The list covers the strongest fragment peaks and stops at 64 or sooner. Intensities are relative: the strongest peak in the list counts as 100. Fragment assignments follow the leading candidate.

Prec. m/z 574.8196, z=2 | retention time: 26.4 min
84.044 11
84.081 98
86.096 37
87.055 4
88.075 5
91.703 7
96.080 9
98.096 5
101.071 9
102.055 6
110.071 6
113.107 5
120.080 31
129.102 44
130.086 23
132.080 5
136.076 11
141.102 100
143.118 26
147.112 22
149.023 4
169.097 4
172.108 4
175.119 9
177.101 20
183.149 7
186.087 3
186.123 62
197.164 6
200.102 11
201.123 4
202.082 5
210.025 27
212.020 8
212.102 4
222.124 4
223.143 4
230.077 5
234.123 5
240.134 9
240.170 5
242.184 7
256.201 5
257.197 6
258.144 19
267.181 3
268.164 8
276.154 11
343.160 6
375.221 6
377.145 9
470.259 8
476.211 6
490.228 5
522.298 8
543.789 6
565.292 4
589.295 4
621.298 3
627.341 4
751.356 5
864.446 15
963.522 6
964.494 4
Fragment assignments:
ion	m/z
Imm-E-H2O	84.044
Imm-K-NH3	84.081
Imm-L/I	86.096
Imm-N	87.055
Imm-E	102.055
Imm-F	120.080
y1-H2O+	129.102
y1-NH3+	130.086
y1+	147.112
b1+	186.123
a2+	257.197
y2-H2O+	258.144
b2-H2O+	267.181
b2-NH3+	268.164
y2+	276.154
int IND	343.160
y3+	375.221
int NDF	377.145
int NDFV	476.211
int INDF	490.228
y4+	522.298
b5+	627.341
y6+	751.356
y7+	864.446
y8+	963.522
Interpretation: (+57.02)-KVINDFVEK - good, 85%; else none of these - speculative, 15%
Modified residues: carbamidomethylation on the N-terminus | Theoretical neutral mass: 1147.6237 Da | Mass error: +0.8 ppm | Cleavages seen: 7 of 8 | Measured neutral mass: 1147.625 Da | Order not shown by the fragments: N4-D5

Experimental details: The protein sample was treated with trypsin for digestion. Ions fragmented via HCD.